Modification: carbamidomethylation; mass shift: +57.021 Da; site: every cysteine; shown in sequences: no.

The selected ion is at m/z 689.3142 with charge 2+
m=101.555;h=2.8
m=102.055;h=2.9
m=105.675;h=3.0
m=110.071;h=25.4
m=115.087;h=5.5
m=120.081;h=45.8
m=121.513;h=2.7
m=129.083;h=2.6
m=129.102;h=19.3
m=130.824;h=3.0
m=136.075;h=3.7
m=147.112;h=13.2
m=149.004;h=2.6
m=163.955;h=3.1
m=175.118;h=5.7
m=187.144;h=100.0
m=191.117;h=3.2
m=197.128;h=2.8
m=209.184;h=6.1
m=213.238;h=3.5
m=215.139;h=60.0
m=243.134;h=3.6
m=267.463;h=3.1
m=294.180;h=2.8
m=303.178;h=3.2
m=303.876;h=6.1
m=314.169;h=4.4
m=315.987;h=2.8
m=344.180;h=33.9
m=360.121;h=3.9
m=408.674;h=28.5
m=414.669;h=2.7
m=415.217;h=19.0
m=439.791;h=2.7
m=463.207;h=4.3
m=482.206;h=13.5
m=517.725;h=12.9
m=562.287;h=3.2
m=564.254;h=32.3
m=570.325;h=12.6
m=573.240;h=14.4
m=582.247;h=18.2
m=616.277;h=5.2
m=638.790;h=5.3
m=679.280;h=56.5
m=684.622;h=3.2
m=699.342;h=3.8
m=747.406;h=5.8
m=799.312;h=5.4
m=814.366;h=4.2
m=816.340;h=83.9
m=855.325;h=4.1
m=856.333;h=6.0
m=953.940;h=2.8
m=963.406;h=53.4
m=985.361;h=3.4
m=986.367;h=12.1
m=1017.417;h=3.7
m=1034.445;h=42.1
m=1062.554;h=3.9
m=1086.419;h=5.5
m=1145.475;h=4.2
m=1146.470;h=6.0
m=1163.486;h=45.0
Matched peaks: 102.055: immonium E; 110.071: immonium H; 120.081: immonium F; 187.144: a2; 197.128: b2-H2O; 215.139: b2; 243.134: int LE; 303.178: y2; 314.169: int LEA; 344.180: b3; 408.674: y6 2+; 415.217: b4; 463.207: y3; 482.206: y7 2+; 517.725: y8 2+; 562.287: b5; 564.254: y4; 573.240: y9-H2O 2+; 582.247: y9 2+; 616.277: b10 2+; 638.790: y10 2+; 679.280: y5; 699.342: b6; 799.312: y6-NH3; 814.366: b7; 816.340: y6; 963.406: y7; 1017.417: y8-NH3; 1034.445: y8; 1145.475: y9-H2O; 1146.470: y9-NH3; 1163.486: y9
First choice: TLEAFHDTCRQ, secure
Modified residues: only the fixed ones
Elemental formula: C57H88N18O20S
Calculated mass: 1376.6143 Da
Source protein: Mediator of RNA polymerase II transcription subunit 27 (MED27, Q6P2C8)
Position in protein: 301-311
Precursor neutral mass: 1376.614 Da

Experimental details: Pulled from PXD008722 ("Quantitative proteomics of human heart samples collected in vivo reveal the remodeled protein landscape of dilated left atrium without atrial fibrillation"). This one is from Homo sapiens. Conditions of this sample: material: right atrium biopsy; clinical group: mitral valve regurgitation; fraction: 11. Cleavage enzyme: trypsin. Recorded with HCD fragmentation (instrument: Q Exactive).